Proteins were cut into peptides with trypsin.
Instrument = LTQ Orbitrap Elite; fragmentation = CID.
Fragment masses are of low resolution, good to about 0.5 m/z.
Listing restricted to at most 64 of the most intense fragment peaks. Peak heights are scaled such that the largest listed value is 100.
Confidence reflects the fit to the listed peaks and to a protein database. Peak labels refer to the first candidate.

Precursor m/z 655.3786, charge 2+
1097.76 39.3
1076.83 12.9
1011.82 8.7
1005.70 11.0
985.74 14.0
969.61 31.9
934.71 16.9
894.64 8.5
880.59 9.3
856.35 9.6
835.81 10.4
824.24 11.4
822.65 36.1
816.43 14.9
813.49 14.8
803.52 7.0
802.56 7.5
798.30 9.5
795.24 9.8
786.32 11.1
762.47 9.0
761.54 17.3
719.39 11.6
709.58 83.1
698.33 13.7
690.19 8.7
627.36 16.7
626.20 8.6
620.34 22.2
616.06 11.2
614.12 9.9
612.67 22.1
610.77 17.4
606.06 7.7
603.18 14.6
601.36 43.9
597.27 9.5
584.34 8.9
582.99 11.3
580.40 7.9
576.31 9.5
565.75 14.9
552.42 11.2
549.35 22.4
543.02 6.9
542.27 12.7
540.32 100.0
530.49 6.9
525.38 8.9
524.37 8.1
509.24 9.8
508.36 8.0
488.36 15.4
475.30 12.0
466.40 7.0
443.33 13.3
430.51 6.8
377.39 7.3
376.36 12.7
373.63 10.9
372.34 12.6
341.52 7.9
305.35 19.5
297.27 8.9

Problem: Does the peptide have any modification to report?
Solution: Nope.

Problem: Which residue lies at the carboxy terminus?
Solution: Lysine [K].

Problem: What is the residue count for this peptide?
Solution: 12 residues long.

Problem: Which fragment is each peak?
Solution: y3 at 305.35, b3 at 341.52, y4 at 376.36, y5 at 475.30, b4 at 488.36, b5 at 601.36, y11 2+ at 606.06, y7 at 709.58, y8 at 822.65, b8 at 934.71, y9 at 969.61, b9 at 1005.70, b10 at 1076.83, y10 at 1097.76

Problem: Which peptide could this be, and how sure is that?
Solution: VIQFLAYVAASK
Est. probability: 99%

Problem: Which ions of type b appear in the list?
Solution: b3, b4, b5, b8, b9 and b10.

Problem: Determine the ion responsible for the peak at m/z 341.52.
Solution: m/z 341.52 = b3; the first 3 residues (VIQ), charge 1+.